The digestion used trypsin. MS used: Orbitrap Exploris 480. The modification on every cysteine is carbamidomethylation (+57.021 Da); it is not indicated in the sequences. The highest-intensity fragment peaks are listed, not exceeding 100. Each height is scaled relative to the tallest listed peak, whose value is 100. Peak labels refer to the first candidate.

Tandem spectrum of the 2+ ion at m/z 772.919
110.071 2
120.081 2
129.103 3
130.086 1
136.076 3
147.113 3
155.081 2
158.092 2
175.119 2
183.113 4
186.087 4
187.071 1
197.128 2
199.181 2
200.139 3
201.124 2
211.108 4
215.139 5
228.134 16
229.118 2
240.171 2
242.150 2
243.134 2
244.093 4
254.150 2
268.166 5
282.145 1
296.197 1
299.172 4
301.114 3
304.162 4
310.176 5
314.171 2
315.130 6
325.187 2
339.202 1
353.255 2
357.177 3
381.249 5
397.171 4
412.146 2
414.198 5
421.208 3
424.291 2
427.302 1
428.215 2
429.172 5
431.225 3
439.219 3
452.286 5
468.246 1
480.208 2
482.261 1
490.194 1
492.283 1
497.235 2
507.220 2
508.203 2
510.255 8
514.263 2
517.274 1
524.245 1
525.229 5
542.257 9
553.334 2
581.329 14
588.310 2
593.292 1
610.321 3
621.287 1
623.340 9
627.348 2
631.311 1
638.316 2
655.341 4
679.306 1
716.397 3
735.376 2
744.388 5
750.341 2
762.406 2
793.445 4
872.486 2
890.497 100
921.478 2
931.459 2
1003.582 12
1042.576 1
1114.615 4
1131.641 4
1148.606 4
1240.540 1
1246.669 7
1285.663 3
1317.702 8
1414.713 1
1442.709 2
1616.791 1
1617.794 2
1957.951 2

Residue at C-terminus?
Residue: lysine (K).

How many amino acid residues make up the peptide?
Number of residues: 14.

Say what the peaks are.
[(890.497, "y8"), (228.134, "b2"), (581.329, "PGILAE internal"), (1003.582, "y9"), (623.340, "y5"), (542.257, "b5"), (510.255, "y4"), (1317.702, "y12"), (1246.669, "y11"), (315.130, "ADQ internal"), (452.286, "PGILA internal"), (414.198, "b4"), (525.229, "b5-NH3"), (310.176, "y2"), (268.166, "IPG internal"), (429.172, "NADQ internal"), (381.249, "IPGI internal"), (299.172, "b3"), (793.445, "y7"), (244.093, "DQ internal"), (397.171, "b4-NH3"), (186.087, "NA internal"), (1114.615, "y10-NH3"), (1131.641, "y10"), (211.108, "b2-NH3"), (655.341, "b6"), (439.219, "y3"), (129.103, "y1-H2O"), (136.076, "imm Y"), (200.139, "a2"), (357.177, "DQI internal"), (147.113, "y1"), (421.208, "y3-H2O"), (301.114, "NAD internal"), (638.316, "b6-NH3"), (872.486, "y8-H2O"), (158.092, "NA-CO internal"), (514.263, "a5"), (627.348, "a6"), (242.150, "QI internal"), (428.215, "ADQI internal"), (155.081, "PG internal"), (314.171, "LAE internal"), (187.071, "AD internal"), (524.245, "b5-H2O"), (339.202, "QIP internal"), (130.086, "y1-NH3"), (1414.713, "y13-NH3"), (282.145, "b3-NH3")]

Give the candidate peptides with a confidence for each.
LNADQIPGILAEYK (0.99)

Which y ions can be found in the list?
y1, y2, y3, y4, y5, y7, y8, y9, y10, y11 and y12.

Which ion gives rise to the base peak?
The signal at m/z 890.497 corresponds to y8, namely the last 8 residues (PGILAEYK), charge 1+.

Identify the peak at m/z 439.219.
mz=439.219; ion=y3; description=the last 3 residues (EYK), charge 1+